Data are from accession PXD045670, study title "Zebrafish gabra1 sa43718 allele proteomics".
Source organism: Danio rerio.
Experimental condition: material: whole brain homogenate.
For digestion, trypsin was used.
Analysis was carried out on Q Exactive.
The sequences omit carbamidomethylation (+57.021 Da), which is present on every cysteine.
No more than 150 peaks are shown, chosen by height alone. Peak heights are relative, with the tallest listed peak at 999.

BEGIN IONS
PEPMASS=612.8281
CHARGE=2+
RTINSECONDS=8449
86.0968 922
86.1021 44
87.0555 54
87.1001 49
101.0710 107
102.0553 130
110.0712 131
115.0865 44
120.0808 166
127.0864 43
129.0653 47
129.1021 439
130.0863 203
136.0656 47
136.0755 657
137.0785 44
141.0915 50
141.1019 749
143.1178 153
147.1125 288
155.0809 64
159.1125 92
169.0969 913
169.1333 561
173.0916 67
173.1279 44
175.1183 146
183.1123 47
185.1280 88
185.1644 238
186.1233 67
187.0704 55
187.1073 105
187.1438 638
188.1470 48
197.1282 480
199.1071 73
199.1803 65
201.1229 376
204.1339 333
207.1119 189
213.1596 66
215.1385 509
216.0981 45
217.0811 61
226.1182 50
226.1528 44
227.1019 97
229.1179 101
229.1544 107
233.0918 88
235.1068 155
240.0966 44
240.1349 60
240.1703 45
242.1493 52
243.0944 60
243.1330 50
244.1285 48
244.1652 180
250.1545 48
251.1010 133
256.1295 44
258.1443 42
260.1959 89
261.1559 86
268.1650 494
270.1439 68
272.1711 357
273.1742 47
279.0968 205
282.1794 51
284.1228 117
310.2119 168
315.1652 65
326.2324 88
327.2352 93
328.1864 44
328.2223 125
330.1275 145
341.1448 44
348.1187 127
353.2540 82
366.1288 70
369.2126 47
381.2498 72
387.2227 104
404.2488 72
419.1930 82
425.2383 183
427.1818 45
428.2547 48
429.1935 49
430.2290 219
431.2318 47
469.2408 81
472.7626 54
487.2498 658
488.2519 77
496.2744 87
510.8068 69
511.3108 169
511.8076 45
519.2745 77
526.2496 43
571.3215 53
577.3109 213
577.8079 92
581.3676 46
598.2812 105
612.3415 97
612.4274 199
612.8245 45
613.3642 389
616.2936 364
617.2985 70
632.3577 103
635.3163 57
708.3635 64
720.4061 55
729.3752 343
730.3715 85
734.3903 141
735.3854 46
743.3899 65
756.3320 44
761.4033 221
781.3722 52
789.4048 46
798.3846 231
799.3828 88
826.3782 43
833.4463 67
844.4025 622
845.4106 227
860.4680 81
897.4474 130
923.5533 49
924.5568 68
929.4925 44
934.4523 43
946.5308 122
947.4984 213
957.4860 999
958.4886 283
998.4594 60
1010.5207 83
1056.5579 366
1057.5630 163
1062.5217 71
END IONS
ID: APVLDIEGPEGK
Estimated confidence: confident, 99%
Other possibilities: nothing close
Modified residues: none
Calculated monoisotopic mass: 1223.6398 Da
Precursor error: +1.5 ppm
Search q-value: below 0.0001
Taxon: Danio rerio
Neutral mass: 1223.642 Da
Fragment matches: 147.1125 (y1) | 204.1339 (y2) | 430.2290 (y4) | 487.2498 (y5) | 616.2936 (y6) | 729.3752 (y7) | 844.4025 (y8) | 957.4860 (y9) | 1056.5579 (y10) | 577.3109 (y11(2+)) | 169.0969 (b2) | 268.1650 (b3) | 381.2498 (b4) | 496.2744 (b5) | 129.1021 (y1-H2O) | 130.0863 (y1-NH3) | 186.1233 (y2-H2O) | 187.1073 (y2-NH3) | 315.1652 (y3-H2O) | 469.2408 (y5-H2O) | 598.2812 (y6-H2O) | 250.1545 (b3-H2O) | 141.1019 (a2) | 240.1703 (a3) | 353.2540 (a4) | 612.8245 (precursor(2+)) | 127.0864 (int GP-CO) | 155.0809 (int GP) | 169.1333 (int PV-CO) | 185.1644 (int VL-CO) | 187.0704 (int EG) | 197.1282 (int PV) | 199.1071 (int PE-CO) | 201.1229 (int LD-CO) | 213.1596 (int VL) | 227.1019 (int PE) | 229.1179 (int LD) | 243.1330 (int IE) | 284.1228 (int EGP) | 310.2119 (int PVL) | 328.1864 (int VLD) | 341.1448 (int GPEG) | 425.2383 (int PVLD) | 86.0968 (Imm-L/I) | 102.0553 (Imm-E) | 87.1001 (Imm-L/I 13C) | 431.2318 (y4 13C) | 488.2519 (y5 13C) | 577.8079 (y11(2+) 13C) | 617.2985 (y6 13C) | 845.4106 (y8 13C) | 958.4886 (y9 13C) | 1057.5630 (y10 13C)
Probably mixed in: TLLVYNM(ox)NLK, 2+, precursor 612.84. Ions: 215.1385 (b2) | 260.1959 (y2) | 328.2223 (b3) | 635.3163 (y5) | 798.3846 (y6) | 897.4474 (y7)